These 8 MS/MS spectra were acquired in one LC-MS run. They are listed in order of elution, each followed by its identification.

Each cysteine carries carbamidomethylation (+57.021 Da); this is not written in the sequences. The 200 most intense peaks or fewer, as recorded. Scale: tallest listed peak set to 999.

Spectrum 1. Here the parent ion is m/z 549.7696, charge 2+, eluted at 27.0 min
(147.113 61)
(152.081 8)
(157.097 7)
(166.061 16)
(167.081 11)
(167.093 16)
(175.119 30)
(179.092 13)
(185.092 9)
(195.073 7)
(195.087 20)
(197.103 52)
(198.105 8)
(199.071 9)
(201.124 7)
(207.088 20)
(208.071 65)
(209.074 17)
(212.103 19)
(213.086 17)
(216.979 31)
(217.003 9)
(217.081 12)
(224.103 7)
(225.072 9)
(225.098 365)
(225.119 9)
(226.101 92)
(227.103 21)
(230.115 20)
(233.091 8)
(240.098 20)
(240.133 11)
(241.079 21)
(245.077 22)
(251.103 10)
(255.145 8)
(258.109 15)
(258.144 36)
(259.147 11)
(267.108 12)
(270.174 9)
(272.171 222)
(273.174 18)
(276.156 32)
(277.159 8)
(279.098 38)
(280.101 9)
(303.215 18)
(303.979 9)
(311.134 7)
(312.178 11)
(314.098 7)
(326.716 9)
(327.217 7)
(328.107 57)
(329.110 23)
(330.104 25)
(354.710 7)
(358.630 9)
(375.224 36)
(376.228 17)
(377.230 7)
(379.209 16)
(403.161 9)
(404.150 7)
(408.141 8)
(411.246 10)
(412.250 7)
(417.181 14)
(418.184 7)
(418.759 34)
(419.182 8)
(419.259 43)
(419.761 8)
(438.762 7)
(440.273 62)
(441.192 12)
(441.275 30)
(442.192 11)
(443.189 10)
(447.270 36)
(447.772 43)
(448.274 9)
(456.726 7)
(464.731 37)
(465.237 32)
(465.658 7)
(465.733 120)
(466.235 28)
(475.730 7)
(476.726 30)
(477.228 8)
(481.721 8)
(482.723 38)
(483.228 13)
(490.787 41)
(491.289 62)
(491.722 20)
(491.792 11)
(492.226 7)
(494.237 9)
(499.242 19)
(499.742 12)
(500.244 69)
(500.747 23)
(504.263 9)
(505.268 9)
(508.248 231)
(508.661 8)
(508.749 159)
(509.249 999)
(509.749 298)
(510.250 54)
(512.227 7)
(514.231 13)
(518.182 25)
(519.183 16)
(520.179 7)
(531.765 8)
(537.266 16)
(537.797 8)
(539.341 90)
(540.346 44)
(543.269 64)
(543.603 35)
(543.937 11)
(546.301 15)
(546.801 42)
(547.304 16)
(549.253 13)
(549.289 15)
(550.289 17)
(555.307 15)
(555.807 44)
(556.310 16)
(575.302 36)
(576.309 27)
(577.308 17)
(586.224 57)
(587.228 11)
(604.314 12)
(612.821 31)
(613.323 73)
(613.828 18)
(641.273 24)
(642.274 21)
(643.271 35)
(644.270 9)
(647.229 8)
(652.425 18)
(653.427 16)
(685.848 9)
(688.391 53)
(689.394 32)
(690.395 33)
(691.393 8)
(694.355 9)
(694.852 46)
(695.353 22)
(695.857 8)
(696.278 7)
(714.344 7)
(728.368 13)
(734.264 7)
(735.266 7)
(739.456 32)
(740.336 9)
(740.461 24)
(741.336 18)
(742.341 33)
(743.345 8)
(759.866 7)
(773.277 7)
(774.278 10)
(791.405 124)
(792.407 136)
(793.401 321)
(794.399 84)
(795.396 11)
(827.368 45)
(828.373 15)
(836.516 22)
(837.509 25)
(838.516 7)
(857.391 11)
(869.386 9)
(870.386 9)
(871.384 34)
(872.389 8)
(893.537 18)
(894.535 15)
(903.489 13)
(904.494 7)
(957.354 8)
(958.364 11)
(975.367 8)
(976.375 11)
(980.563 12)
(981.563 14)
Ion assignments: y1 +R = 175.12, y2 +P = 272.17, y7 = 857.39, b3 +LQH = 379.21, b4 +E = 508.25, b7 +GFD = 827.37, y2-17 = 255.15, y2 isotope = 273.17, b7 isotope = 828.37
Likeliest peptide: LQHEGFDPR (prob. 90%)
Formula: C48H71N15O15
Calculated mass: 1097.5254 Da
Matched intensity: 9%
Order not fixed by the main ion series: L1-Q2, G5-D7
Looks chimeric with: QEYDESGPSIVHRK/3 at m/z 548.94, with y1 = 147.11, b2 = 258.11, y2 = 303.22, y3 = 440.27, y4 = 539.34, y5 = 652.43, y6 = 739.46, y8 = 893.54, y9 = 980.56

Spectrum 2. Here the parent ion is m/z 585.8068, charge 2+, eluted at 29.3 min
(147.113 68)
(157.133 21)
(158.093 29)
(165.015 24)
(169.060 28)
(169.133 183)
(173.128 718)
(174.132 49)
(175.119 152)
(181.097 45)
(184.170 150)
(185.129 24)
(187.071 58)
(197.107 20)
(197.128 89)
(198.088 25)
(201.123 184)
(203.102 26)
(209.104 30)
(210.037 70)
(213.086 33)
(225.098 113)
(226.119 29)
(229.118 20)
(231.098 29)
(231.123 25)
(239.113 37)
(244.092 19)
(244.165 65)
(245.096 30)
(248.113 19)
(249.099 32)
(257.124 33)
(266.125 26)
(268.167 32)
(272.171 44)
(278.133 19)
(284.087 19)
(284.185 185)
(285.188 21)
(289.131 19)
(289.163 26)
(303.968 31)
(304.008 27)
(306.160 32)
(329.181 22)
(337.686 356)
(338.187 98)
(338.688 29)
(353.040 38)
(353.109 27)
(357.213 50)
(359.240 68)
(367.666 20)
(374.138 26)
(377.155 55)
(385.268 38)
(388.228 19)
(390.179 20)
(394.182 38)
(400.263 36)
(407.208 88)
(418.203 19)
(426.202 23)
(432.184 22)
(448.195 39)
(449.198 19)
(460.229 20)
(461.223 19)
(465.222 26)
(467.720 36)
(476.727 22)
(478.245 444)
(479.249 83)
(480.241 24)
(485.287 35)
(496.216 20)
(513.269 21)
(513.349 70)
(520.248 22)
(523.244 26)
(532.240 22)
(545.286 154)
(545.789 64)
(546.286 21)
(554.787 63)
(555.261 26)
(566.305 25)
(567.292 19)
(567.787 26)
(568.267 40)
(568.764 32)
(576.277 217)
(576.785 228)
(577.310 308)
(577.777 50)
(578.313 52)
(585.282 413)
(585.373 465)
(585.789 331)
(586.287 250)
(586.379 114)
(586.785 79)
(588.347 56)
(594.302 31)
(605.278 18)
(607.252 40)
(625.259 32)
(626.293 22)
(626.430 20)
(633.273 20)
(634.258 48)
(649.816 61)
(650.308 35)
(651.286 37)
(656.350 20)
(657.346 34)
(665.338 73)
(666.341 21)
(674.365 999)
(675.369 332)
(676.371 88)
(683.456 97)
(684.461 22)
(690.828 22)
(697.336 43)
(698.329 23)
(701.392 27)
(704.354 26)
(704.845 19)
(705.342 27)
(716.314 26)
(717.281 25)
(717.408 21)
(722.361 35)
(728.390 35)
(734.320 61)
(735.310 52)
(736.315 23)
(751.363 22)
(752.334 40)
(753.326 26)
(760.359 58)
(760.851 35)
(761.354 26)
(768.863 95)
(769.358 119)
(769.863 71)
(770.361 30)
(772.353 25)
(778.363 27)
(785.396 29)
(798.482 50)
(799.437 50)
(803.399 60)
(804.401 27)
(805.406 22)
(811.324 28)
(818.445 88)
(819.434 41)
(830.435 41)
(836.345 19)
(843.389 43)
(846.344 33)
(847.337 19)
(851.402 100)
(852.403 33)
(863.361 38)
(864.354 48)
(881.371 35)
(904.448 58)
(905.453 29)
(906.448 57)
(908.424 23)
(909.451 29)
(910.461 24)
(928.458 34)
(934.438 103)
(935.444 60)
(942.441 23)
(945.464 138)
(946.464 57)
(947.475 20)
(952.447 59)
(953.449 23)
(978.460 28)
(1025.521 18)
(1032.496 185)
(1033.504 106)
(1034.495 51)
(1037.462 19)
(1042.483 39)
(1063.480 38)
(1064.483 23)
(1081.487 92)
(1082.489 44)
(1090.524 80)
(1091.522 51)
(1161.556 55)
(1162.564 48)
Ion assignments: y1 +K = 147.11, y2 +P = 244.17, y3 +R = 400.26, y4 +L = 513.35, y5 +I = 626.43, y6 +G = 683.46, y7 +D = 798.48, b2 +EG = 187.07, b3 +G = 244.09, b2-18 = 169.06, b9-18 = 909.45, y6 isotope = 684.46, b9-18 isotope = 910.46
Likeliest peptide: EGGEDGILRPK (prob. 90%)
Formula: C49H83N15O18
Calculated mass: 1169.6041 Da
Matched intensity: 4%
Order not fixed by the main ion series: E1-G2
Looks chimeric with: HSDENLDLAR/2 at m/z 585.28, with y1 = 175.12, b2 = 225.10, y3 = 359.24, y6 = 701.39, b7 = 811.32, y7 = 830.44, y8 = 945.46, y9 = 1032.50

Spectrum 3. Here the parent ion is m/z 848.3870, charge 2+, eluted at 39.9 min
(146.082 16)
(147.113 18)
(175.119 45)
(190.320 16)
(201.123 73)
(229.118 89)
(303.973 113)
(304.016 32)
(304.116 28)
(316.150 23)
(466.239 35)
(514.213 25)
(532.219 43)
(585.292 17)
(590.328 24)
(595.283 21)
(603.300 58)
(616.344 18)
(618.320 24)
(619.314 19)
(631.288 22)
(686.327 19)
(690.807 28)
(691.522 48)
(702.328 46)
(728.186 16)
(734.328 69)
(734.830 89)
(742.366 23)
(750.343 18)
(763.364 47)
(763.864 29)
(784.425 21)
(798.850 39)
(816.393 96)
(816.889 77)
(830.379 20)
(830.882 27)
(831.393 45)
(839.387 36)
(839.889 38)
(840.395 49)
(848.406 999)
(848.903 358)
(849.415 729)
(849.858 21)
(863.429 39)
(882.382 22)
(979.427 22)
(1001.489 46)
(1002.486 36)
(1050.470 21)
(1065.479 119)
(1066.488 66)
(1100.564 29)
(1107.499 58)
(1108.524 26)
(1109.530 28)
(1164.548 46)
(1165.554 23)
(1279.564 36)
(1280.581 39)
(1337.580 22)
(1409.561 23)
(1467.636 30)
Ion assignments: y1 +R = 175.12, y3 +QY = 466.24, y4 +H = 603.30, y5 +M(ox) = 750.34, y6 +L = 863.43, y8 +SD = 1065.48, y9 +V = 1164.55, y10 +D = 1279.56, y11^2+ +T = 690.81, y12 +S = 1467.64, y12^2+ = 734.33, y13^2+ +E = 798.85, b2 +VE = 229.12, b3 +S = 316.15, b5 +TD = 532.22, b6 +V = 631.29, y4-18 = 585.29, y12-64^2+ = 702.33, b5-18 = 514.21, a2 = 201.12, precursor-18^2+ = 839.39, internal STD = 304.12, y12^2+ isotope = 734.83, precursor-18^2+ isotope = 839.89, precursor-18^2+ 2nd isotope = 840.40, y8 isotope = 1066.49, y9 isotope = 1165.55
Likeliest peptide: VESTDVSDLM(ox)HQYR (prob. 99%)
Formula: C70H110N20O27S
Calculated mass: 1694.7570 Da
Matched intensity: 27%
Order not fixed by the main ion series: S7-D8, Q12-Y13
Looks chimeric with: LQQHQSMPGTVTEGEDTDGGTLSR/3 at m/z 848.73, with y6 = 590.33, y10 = 1050.47, b10 = 1108.52, y13 = 1337.58

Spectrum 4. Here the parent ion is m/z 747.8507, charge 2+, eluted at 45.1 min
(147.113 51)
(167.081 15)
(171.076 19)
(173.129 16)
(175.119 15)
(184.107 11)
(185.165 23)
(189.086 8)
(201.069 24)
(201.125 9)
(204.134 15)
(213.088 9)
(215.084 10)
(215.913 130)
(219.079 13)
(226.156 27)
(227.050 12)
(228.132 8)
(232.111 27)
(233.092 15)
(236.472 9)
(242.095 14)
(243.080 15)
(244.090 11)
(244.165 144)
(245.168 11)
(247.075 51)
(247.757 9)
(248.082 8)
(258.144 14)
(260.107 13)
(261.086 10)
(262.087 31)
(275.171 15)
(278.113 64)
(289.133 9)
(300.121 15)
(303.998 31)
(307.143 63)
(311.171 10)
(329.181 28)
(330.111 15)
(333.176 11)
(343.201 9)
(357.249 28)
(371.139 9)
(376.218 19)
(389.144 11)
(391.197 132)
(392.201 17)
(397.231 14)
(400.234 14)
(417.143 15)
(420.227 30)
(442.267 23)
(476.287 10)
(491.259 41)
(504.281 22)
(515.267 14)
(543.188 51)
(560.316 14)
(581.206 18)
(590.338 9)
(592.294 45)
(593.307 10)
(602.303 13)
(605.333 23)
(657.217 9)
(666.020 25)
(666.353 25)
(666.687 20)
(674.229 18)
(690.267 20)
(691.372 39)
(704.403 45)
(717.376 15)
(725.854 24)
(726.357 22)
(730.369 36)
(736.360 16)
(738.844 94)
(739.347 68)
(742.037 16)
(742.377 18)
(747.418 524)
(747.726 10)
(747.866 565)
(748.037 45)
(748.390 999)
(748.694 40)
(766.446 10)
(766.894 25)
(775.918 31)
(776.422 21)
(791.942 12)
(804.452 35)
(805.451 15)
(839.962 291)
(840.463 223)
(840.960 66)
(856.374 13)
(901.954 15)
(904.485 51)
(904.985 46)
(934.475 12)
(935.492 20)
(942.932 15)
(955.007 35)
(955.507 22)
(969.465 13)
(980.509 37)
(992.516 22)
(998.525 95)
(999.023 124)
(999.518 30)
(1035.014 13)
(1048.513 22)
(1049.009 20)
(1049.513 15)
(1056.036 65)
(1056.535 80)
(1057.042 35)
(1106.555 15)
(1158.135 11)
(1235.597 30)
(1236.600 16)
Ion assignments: y1 +K = 147.11, y2 +G = 204.13, y3 +A = 275.17, y4 +T = 376.22, y6 +TD = 592.29, y7 +V = 691.37, y8 +L = 804.45, y9 +M = 935.49, y10 +G = 992.52, y11 +N = 1106.56, y12 +E = 1235.60, b2 +QM = 260.11, b3 +E = 389.14, y3-17 = 258.14, b2-18 = 242.10, b2-17 = 243.08, b3-18 = 371.14, b5-17 = 543.19, b6-17 = 674.23, a2 = 232.11, precursor-18^2+ = 738.84, precursor-18^2+ isotope = 739.35, y8 isotope = 805.45, y12 isotope = 1236.60
Likeliest peptide: QMENGMLVTDTAGK (prob. 99%)
Formula: C60H103N17O23S2
Calculated mass: 1493.6854 Da
Matched intensity: 11%
Order not fixed by the main ion series: Q1-M2, T9-D10

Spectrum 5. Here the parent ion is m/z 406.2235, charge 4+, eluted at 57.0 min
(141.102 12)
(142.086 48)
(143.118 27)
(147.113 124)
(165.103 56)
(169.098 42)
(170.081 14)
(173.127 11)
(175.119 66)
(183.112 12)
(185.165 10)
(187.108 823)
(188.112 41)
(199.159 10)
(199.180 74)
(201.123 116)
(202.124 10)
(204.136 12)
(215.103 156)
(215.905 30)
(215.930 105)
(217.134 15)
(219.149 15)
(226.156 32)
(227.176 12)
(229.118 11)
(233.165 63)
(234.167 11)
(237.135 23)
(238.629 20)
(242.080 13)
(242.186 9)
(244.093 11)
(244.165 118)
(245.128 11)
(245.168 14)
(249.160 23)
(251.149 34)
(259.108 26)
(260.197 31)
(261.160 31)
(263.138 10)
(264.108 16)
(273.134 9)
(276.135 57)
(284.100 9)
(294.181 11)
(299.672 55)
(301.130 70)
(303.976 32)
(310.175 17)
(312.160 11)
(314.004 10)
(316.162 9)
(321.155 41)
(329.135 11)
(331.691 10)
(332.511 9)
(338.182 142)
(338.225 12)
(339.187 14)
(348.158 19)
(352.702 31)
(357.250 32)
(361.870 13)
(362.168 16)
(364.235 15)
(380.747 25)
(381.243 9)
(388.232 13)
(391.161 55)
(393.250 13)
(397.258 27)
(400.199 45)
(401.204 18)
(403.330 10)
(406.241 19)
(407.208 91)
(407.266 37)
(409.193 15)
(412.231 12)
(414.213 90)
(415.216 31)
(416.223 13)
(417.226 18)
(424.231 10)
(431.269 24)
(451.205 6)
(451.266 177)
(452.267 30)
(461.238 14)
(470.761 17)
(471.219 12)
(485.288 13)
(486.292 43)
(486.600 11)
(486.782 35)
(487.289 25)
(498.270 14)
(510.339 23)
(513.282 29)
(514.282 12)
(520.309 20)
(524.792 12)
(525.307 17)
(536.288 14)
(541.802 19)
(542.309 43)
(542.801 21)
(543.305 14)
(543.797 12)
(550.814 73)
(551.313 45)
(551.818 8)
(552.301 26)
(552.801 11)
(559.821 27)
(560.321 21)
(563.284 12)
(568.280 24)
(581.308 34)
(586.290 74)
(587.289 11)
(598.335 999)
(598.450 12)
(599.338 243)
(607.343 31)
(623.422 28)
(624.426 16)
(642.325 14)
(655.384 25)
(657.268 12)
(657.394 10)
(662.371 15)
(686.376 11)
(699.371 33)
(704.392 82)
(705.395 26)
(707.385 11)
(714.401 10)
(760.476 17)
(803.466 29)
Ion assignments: y1 +K = 147.11, y2 +I = 260.20, y3 +H = 397.26, y4 +I = 510.34, y5 +L = 623.42, y6 +H = 760.48, y6^2+ = 380.75, y7^2+ +T = 431.27, y9^2+ +EQ = 559.82, b2 +FQ = 276.14, b3 +D = 391.16, y2-18 = 242.19, y8-18^2+ = 486.29, y8-17^2+ = 486.78, y9-18^2+ = 550.81, b2-17 = 259.11, y9-18^2+ isotope = 551.31, y9-18^2+ 2nd isotope = 551.82, y9^2+ isotope = 560.32, y5 isotope = 624.43
Likeliest peptide: FQDIEQTHLIHIK (prob. 90%)
Formula: C74H116N20O21
Calculated mass: 1620.8624 Da
Matched intensity: 12%
Order not fixed by the main ion series: F1-Q2, E5-Q6
Looks chimeric with: LYHVPSYLPK/3 at m/z 406.23, with y2 = 244.17, y3 = 357.25, b3 = 414.21, b4 = 513.28, y4 = 520.31, y5 = 607.34, y7 = 803.47

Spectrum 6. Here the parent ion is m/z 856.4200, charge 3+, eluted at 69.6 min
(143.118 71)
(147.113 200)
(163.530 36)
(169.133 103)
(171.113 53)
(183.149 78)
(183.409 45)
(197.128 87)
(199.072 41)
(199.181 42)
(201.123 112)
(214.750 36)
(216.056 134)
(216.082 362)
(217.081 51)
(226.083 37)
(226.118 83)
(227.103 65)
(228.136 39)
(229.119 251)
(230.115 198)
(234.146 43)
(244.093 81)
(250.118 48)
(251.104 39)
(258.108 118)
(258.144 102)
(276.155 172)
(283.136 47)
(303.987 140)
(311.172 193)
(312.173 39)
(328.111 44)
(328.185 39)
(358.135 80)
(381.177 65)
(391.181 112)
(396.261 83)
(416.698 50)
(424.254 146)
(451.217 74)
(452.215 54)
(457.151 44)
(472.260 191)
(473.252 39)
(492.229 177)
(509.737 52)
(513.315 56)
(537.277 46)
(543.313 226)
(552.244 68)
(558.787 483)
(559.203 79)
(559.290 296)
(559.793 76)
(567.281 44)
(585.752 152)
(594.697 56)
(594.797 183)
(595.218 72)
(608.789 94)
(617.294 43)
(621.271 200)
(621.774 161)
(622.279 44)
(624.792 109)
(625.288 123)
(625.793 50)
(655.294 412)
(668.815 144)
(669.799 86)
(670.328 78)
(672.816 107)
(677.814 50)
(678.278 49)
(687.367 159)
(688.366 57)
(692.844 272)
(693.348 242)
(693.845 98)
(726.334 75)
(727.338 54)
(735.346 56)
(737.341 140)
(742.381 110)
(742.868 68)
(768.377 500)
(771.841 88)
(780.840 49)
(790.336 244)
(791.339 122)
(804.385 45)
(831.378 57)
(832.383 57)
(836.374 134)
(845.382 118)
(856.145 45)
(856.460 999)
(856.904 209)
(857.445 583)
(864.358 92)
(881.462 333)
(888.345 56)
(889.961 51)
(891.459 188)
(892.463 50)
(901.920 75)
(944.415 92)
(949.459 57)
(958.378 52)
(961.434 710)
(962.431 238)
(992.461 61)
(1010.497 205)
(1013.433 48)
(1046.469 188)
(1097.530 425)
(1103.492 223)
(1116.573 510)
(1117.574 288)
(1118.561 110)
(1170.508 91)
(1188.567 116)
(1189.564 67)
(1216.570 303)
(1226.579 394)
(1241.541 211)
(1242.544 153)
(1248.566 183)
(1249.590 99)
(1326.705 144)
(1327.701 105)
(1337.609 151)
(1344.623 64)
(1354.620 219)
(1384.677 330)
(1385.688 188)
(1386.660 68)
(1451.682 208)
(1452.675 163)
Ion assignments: y1 +K = 147.11, y2 +S = 234.15, y6 = 687.37, y8 +GF = 891.46, y10 +PQ = 1116.57, y10^2+ = 558.79, y12 +PI = 1326.71, b8 = 790.34, b10 +PG = 944.42, b12 +PE = 1170.51, b12^2+ = 585.75, b13 +A = 1241.54, b13^2+ = 621.27, b14^2+ +P = 669.80, b15 +I = 1451.68, b15^2+ = 726.33, y6-17 = 670.33, y23-17^2+ = 1188.57, b3-18 = 244.09, internal APG = 226.12, internal GEA = 258.11, internal PGPE = 381.18, internal PGPEA = 452.22, y10^2+ isotope = 559.29, y10^2+ 2nd isotope = 559.79, b13^2+ isotope = 621.77, b13^2+ 2nd isotope = 622.28, y6 isotope = 688.37, b8 isotope = 791.34, y8 isotope = 892.46, y10 isotope = 1117.57, b13 isotope = 1242.54, y12 isotope = 1327.70, b15 isotope = 1452.68
Likeliest peptide: SSSDRGEAPGPEAPIPQGFPENLSK (prob. 90%)
Formula: C110H171N31O40
Calculated mass: 2566.2300 Da
Matched intensity: 26%
Order not fixed by the main ion series: S1-A8, P9-G10, P11-E12, P16-Q17, G18-F19, P20-L23

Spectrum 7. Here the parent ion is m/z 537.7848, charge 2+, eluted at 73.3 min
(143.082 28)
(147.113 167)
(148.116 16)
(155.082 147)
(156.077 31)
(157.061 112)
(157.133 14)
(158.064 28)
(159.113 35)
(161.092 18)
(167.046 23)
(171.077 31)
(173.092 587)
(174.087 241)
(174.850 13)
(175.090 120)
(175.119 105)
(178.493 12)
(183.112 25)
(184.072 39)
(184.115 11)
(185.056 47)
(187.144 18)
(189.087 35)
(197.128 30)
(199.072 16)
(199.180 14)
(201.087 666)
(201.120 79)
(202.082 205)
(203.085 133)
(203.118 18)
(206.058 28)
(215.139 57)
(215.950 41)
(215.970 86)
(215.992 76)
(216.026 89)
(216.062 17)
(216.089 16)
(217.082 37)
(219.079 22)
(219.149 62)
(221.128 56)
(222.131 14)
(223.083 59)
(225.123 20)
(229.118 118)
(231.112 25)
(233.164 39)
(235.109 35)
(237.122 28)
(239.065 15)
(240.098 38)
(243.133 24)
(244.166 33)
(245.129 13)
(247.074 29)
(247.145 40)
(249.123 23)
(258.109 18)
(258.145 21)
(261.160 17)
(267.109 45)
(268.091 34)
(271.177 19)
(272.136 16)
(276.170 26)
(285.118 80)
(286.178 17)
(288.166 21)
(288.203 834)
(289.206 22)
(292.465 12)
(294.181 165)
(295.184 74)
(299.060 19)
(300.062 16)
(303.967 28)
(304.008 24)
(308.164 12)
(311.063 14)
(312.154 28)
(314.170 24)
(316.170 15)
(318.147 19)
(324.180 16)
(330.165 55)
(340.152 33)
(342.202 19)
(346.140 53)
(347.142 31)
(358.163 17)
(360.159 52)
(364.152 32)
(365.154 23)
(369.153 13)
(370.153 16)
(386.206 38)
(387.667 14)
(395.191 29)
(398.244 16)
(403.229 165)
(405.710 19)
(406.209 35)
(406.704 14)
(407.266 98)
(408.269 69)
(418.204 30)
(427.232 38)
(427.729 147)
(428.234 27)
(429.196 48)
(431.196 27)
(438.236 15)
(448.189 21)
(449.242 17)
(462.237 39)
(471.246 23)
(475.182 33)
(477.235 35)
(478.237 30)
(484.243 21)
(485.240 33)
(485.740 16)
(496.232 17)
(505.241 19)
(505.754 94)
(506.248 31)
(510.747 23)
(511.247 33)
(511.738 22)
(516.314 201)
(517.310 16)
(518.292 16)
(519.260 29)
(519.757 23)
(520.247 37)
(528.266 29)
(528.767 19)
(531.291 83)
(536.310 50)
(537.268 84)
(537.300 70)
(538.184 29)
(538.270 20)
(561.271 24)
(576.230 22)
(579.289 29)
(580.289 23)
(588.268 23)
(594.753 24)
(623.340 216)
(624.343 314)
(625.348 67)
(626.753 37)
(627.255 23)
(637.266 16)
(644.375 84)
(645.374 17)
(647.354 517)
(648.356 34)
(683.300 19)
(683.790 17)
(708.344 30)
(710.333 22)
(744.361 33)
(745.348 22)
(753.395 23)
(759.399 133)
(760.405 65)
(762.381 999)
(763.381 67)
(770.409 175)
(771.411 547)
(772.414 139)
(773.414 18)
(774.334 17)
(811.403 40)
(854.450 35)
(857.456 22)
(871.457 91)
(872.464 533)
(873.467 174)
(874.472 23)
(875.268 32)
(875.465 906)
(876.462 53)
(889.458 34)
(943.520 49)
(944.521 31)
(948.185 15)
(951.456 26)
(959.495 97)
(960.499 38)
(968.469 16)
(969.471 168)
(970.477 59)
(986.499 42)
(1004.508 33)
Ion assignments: y1 +R = 175.12, y3 +NE = 418.20, y4 +L = 531.29, y5 +I = 644.38, y6 +D = 759.40, y8 +AL = 943.52, b3 +MAL = 316.17, b4 +D = 431.20, b7 +ILN = 771.41, b7-18 = 753.40, y5 isotope = 645.37, y6 isotope = 760.41, b7 isotope = 772.41, b7 2nd isotope = 773.41, y8 isotope = 944.52
Likeliest peptide: MALDILNER (prob. 90%)
Formula: C45H79N13O15S
Calculated mass: 1073.5539 Da
Matched intensity: 9%
Order not fixed by the main ion series: A2-L3
Looks chimeric with: NSTFSELFK/2 at m/z 536.77, with y1 = 147.11, b2 = 202.08, y2 = 294.18, y3 = 407.27, y4 = 536.31, y5 = 623.34, y6 = 770.41, y7 = 871.46

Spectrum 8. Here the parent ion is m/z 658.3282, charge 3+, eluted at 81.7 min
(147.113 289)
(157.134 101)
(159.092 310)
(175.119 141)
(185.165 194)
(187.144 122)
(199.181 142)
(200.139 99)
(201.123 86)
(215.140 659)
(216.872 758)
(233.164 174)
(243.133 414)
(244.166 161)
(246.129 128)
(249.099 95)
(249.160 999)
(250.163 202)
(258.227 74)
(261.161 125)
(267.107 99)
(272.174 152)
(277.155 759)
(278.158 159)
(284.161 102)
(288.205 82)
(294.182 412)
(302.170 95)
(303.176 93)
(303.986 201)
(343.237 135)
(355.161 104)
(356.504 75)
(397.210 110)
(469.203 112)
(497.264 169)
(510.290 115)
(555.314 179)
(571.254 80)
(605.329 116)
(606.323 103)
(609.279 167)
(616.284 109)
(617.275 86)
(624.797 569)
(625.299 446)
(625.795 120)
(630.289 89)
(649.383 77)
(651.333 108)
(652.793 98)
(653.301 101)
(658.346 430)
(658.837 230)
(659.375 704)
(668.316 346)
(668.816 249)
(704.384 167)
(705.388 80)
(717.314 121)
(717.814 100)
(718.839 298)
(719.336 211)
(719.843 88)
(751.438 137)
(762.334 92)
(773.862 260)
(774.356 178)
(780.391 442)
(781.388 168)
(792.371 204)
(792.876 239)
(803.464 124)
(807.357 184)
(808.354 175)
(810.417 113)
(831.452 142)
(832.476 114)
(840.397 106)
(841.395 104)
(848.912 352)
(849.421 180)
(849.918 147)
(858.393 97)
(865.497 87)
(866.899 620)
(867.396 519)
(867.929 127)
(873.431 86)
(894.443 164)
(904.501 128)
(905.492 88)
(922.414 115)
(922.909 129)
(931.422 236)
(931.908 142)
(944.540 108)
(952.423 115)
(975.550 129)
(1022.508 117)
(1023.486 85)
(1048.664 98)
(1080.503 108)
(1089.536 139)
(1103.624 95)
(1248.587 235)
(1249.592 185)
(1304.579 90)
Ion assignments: y1 +R = 175.12, y4 +GHQ = 497.26, y6 +PW = 780.39, y7 +N = 894.44, y10 +PEQ = 1248.59, y10^2+ = 624.80, y11^2+ +S = 668.32, y12^2+ +T = 718.84, y13^2+ +F = 792.37, y14^2+ +L = 848.91, b2 +YL = 277.16, y10-17^2+ = 616.28, y14-17^2+ = 840.40, a2 = 249.16, internal PEQ = 355.16, internal PEQN = 469.20, immonium W = 159.09, a2 isotope = 250.16, b2 isotope = 278.16, y10^2+ isotope = 625.30, y10^2+ 2nd isotope = 625.80, y11^2+ isotope = 668.82, y12^2+ isotope = 719.34, y12^2+ 2nd isotope = 719.84, y6 isotope = 781.39, y13^2+ isotope = 792.88, y14^2+ isotope = 849.42, y14^2+ 2nd isotope = 849.92, y10 isotope = 1249.59
Likeliest peptide: YLLFTSPEQNPWGHQR (prob. 99%)
Formula: C91H129N25O25
Calculated mass: 1971.9591 Da
Matched intensity: 37%
Order not fixed by the main ion series: Y1-L2, P7-Q9, P11-W12, G13-Q15
Looks chimeric with: IEWLESHQDADIEDFK/3 at m/z 658.97, with y1 = 147.11, b2 = 243.13, y2 = 294.18, y5 = 651.33, y8 = 952.42, b8 = 1023.49, y11 = 1304.58

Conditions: The sample was sourced from Bos taurus. Testis tissue homogenized, digested with PreOmics iST kit; label-free DDA on Q Exactive HF-X with M-Class UPLC, C18 column, 85 min gradient. Sample details: material: testes parenchyma. Proteins were subjected to digestion with trypsin. Frag. method: HCD.